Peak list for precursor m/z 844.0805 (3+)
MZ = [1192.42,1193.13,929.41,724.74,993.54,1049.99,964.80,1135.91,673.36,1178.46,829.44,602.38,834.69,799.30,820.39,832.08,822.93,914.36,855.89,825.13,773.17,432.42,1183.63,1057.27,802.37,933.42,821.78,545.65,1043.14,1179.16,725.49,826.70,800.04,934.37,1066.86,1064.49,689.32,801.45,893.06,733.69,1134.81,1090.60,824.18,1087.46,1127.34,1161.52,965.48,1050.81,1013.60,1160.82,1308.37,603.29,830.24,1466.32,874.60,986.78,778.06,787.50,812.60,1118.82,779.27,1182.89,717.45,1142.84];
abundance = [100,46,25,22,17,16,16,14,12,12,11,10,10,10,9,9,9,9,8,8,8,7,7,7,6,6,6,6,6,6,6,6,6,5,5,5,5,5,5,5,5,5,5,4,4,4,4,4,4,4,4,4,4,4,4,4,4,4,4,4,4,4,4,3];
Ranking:
1. FPDATANPYLAFSAMLM(ox)AGLDGIK - 0.99
Formula: C115H176N26O34S2
Calculated monoisotopic mass: 2529.2284 Da
Mass error: -3.4 ppm
Intensity explained: 47%
Measured neutral mass: 2529.220 Da
Assignments:
432.42	y4
602.38	y6
673.36	y7
717.45	b7
799.30	b15++
802.37	y8-H2O
820.39	y8
855.89	b16++
929.41	b17++
933.42	y9
964.80	y18++ or b18++
993.54	b19++
1049.99	b20++
1064.49	y10
1090.60	b10
1135.91	b22++ or y11
1161.52	b11
1192.42	y23++ or b23++

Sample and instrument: The study's record names Bathymodiolus thermophilus and Bathymodiolus azoricus. The sample: material: gill tissue. Enzymatic digestion was performed using trypsin. Fragments were measured at unit resolution, so match them within 0.5 m/z.